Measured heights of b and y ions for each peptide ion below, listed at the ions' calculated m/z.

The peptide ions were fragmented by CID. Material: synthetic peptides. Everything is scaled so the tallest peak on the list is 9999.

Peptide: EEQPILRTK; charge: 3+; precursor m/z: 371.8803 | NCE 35
147.1128=503 = y1
202.6344=4 = y3++
248.1605=412 = y2
259.1765=3349 = y4++
315.7185=2315 = y5++
387.1510=98 = b3
404.2616=382 = y3
428.2742=9999 = y7++
433.7402=121 = b7++
484.2038=307 = b4
484.2640=307 = b8++
492.7955=203 = y8++
517.3456=5737 = y4
597.2878=22 = b5
630.4297=892 = y5
710.3719=48 = b6
727.4825=14 = y6
855.5411=6 = y7

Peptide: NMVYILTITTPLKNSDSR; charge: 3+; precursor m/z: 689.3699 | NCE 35
246.0907=471 = b2
262.1510=282 = y2
345.1591=1087 = b3
353.6776=93 = y6++
377.1779=97 = y3
410.2196=115 = y7++
458.7460=188 = y8++
464.2100=72 = y4
508.2224=1363 = b4
509.2698=1278 = y9++
559.7936=609 = y10++
578.2529=283 = y5
616.3357=800 = y11++
621.3065=530 = b5
666.8595=1950 = y12++
706.3478=328 = y6
723.4016=846 = y13++
734.3906=260 = b6
779.9436=1357 = y14++
801.9498=321 = b14++
819.4319=279 = y7
835.4382=435 = b7
845.4658=595 = b15++
861.4753=9999 = y15++
902.9793=877 = b16++
916.4847=262 = y8
946.4953=401 = b17++
948.5223=297 = b8
976.5297=526 = y17++
1049.5699=361 = b9
1118.5801=78 = y10
1150.6177=136 = b10
1231.6641=243 = y11
1247.6704=77 = b11
1332.7118=18 = y12
1488.8495=13 = b13

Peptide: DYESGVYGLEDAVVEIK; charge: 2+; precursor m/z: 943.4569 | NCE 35
279.0975=281 = b2
389.2395=1647 = y3
408.1401=607 = b3
488.3079=2612 = y4
495.1722=345 = b4
508.2871=129 = y9++
552.1936=701 = b5
587.3763=1020 = y5
618.3295=301 = y11++
651.2620=3938 = b6
658.4134=1120 = y6
696.3745=276 = y13++
739.8905=831 = y14++
773.4404=2225 = y7
804.4118=1638 = y15++
814.3254=4160 = b7
871.3469=1626 = b8
885.9434=719 = y16++
902.4829=4108 = y8
984.4309=2302 = b9
1015.5670=1266 = y9
1072.5885=8940 = y10
1113.4735=1242 = b10
1228.5005=563 = b11
1235.6519=9999 = y11
1299.5376=648 = b12
1334.7202=1004 = y12
1391.7417=1048 = y13
1398.6060=2345 = b13
1478.7737=1500 = y14
1497.6744=1716 = b14
1607.8163=13 = y15
1626.7169=926 = b15
1739.8010=756 = b16